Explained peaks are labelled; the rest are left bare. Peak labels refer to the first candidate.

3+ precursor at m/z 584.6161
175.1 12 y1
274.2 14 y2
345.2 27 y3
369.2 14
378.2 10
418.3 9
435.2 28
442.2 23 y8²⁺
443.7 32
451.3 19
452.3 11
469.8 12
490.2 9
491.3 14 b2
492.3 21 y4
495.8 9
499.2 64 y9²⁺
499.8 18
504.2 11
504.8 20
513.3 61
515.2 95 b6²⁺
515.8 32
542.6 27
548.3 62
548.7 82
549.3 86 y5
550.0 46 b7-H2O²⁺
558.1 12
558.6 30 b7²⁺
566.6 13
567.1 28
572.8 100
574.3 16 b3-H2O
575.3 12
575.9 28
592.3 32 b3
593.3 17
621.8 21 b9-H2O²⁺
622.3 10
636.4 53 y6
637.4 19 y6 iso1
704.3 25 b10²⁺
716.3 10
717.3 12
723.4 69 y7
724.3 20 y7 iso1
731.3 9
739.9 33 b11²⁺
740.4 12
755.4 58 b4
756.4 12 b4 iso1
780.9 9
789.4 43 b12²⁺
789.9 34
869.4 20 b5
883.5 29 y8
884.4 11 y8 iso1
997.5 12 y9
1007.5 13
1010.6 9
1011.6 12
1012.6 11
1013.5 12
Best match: (tmtpro)-GETYNC(cam)SSGFAVR (confident)
Chemical formula: C68[13C]7H115N19[15N]2O25S; Monoisotopic mass: 1750.8269 Da; Intensity explained: 52%; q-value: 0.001; Source protein: Streptogrisin-C (Serine protease C) (SGPC) (KY5_0717, A0A291Q2M1); Observed mass: 1750.826 Da; Specificity: one end was not made by the enzyme; Residues whose order the peaks leave open: G1-E2

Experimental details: Organism(s): Streptomyces formicae. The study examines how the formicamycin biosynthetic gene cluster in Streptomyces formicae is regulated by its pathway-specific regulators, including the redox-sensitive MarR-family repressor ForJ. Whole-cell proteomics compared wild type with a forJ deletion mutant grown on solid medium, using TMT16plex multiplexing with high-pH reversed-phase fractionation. Sample conditions: material: whole-cell biomass; medium: SFM agar; time: 5 days growth. The digestion used trypsin. Spectra were acquired by CID fragmentation; the instrument was Orbitrap Eclipse. MS2 resolution: low (0.5 m/z tolerance).